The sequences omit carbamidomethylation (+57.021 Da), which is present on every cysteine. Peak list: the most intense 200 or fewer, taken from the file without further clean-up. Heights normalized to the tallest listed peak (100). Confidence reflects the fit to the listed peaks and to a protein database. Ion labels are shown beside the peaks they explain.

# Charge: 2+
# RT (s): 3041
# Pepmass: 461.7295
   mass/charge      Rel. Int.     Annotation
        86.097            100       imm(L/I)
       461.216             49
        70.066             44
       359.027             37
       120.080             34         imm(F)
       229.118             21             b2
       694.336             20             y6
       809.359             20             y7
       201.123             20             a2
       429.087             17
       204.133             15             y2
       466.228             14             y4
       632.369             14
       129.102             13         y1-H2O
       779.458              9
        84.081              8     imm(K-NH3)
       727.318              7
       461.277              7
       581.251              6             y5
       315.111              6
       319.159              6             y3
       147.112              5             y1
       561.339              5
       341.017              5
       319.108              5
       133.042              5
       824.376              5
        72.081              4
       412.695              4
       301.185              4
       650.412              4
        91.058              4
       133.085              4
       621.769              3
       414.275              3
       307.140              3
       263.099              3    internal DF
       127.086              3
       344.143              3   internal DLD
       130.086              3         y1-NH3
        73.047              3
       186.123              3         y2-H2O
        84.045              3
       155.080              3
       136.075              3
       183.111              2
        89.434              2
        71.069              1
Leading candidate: IDLDFDGK, 99%
Modifications: none; Chemical formula: C41H63N9O15; Monoisotopic mass: 921.4444 Da; Bond coverage: 7 of 7; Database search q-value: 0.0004; Measured neutral mass: 921.444 Da; Residues the ladder does not order: none

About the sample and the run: The sample was obtained from Paramecium tetraurelia. Protein digestion was performed with trypsin. MS used: timsTOF Pro 2.